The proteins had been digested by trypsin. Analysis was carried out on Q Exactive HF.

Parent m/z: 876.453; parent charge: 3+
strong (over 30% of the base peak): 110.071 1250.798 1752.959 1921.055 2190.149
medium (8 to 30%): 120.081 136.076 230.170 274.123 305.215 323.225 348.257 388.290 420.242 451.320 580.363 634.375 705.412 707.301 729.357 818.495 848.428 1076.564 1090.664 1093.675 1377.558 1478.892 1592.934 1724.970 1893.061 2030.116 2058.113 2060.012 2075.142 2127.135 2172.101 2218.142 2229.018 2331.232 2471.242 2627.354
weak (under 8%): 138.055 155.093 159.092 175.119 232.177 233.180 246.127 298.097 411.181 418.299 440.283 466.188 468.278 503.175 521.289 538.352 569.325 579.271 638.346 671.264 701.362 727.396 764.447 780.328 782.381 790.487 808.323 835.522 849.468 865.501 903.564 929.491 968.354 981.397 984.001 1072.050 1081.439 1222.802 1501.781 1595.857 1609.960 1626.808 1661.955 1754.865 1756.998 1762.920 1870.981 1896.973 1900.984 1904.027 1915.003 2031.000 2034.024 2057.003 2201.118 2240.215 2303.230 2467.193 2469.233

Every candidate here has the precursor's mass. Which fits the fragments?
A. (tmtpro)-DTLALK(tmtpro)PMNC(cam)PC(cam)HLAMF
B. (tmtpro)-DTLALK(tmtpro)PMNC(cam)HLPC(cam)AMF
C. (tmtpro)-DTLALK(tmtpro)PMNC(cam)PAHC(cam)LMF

C, namely (tmtpro)-DTLALK(tmtpro)PMNC(cam)PAHC(cam)LMF. Match counts for b and y ions: 11 for A, 11 for B and 15 for C.

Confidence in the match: 0.99
Peak annotations: H immonium 110.071, F immonium 120.081, C(cam)L-CO internal 246.127, C(cam)L internal 274.123, HC(cam) internal 298.097, whole tag 305.215, HC(cam)L internal 411.181, b1 420.242, C(cam)PAH internal 466.188, PMNC(cam) internal 503.175, b2 521.289, PAHC(cam)L internal 579.271, b3 634.375, PMNC(cam)PA internal 671.264, b4 705.412, y5 707.301, b5 818.495, a6 1222.802, b6 1250.798, y11 1377.558, b8 1478.892, b9 1592.934, a10 1724.970, b10 1752.959, a12 1893.061, b12-NH3 1904.027, b12 1921.055, a13 2030.116, b13 2058.113, a14 2190.149, b14-NH3 2201.118, b14 2218.142, a15 2303.230, b15 2331.232, precursor 2627.354